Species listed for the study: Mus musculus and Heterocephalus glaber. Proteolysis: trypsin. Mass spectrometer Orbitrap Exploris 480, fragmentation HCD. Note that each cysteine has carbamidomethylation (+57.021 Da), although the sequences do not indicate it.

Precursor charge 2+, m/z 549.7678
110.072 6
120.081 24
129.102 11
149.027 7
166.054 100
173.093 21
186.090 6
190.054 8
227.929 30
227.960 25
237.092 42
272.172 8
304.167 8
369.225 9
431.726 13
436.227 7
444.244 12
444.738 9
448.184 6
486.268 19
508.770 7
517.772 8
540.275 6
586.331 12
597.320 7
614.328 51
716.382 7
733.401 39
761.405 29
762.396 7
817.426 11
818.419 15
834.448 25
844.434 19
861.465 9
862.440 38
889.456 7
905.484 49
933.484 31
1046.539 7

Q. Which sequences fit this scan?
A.
1. RISEQFTAM[Oxidation], probability 99%

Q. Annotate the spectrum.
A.
m/z 120.081: imm F
m/z 166.054: y1
m/z 173.093: y2-CH4SO
m/z 237.092: y2
m/z 431.726: b7^2
m/z 486.268: b4
m/z 517.772: p-CH4SO^2
m/z 586.331: a5
m/z 614.328: b5
m/z 733.401: a6
m/z 761.405: b6
m/z 834.448: a7
m/z 844.434: b7-H2O
m/z 862.440: b7
m/z 905.484: a8
m/z 933.484: b8

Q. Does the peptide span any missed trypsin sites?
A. Missed cleavages: 1; C-terminal to R1.

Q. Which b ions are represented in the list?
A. b4, b5, b6, b7 and b8.

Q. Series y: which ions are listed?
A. y1 and y2.

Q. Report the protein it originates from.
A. Tubulin beta-3 chain (Tubb3, Q9ERD7, Mus musculus), residues 380 to 388 (not unique: other genes encoding it, 12).